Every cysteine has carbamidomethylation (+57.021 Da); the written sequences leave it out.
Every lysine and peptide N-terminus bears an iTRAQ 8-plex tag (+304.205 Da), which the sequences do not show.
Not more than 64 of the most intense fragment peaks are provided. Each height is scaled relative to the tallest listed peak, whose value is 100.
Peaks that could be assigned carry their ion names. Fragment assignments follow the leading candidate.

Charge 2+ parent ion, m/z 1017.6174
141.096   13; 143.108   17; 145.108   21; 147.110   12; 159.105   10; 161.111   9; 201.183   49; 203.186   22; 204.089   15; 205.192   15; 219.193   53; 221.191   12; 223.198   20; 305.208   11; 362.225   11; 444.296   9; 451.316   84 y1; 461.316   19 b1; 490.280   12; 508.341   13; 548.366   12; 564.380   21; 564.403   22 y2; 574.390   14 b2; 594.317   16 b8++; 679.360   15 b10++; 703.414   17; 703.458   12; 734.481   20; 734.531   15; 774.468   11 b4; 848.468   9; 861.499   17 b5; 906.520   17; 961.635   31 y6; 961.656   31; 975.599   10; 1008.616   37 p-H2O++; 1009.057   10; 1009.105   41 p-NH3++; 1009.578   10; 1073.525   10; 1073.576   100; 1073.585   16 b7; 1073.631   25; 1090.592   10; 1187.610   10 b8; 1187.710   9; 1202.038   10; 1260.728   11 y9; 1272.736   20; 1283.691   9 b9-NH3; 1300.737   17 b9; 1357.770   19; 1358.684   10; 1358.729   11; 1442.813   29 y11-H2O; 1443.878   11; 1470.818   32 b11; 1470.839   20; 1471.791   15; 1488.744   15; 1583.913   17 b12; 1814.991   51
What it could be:
* RLEASPDNIGILK | 0.99
PTMs: only the fixed ones
Mass error: +5.3 ppm
Explained intensity: 35%
Bonds covered: 10 of 12
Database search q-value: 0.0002

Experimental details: Taxonomy: Arachis hypogaea. Sample details: run type: fraction series; material: shell; extract: high-pH reversed-phase peptide fraction; itraq channels: mixed treatment conditions. The peptides result from digestion with trypsin. MS used: TripleTOF 5600.